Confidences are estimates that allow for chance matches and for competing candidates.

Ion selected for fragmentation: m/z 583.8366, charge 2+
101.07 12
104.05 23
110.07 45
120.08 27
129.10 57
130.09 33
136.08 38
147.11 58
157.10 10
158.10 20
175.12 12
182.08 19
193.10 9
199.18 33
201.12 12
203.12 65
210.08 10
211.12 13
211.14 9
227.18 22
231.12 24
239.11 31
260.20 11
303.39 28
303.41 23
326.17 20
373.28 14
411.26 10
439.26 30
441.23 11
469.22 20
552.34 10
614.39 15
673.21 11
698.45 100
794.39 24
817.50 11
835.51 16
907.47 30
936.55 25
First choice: MVTHPLDLIK
Posterior probability: 0.95
Modified residues: none
Elemental formula: C53H91N13O14S
Theoretical neutral mass: 1165.6529 Da
Precursor error: +4.9 ppm
Explained intensity: 75%
Backbone bonds with an ion: 6 of 9
Observed mass: 1165.659 Da
Peptide ends: one end was not made by the enzyme
Order not shown by the fragments: M1-V2, P5-D7
Peak annotations:
147.11  y1+
260.20  y2+
373.28  y3+
698.45  y6+
835.51  y7+
936.55  y8+
231.12  b2+
469.22  b4+
794.39  b7+
907.47  b8+
129.10  y1-H2O+
130.09  y1-NH3+
817.50  y7-H2O+
203.12  a2+
441.23  a4+
199.18  LI-CO internal
201.12  VT internal
211.12  TH-CO internal
211.14  PL internal
227.18  LI internal
239.11  TH internal
326.17  PLD internal
439.26  PLDL internal
552.34  PLDLI internal
104.05  Imm-M
110.07  Imm-H

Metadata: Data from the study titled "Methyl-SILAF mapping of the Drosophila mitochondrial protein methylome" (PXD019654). Sampled organism(s): Drosophila melanogaster. Peptides were generated by digestion with trypsin. Fragment ions were generated by HCD.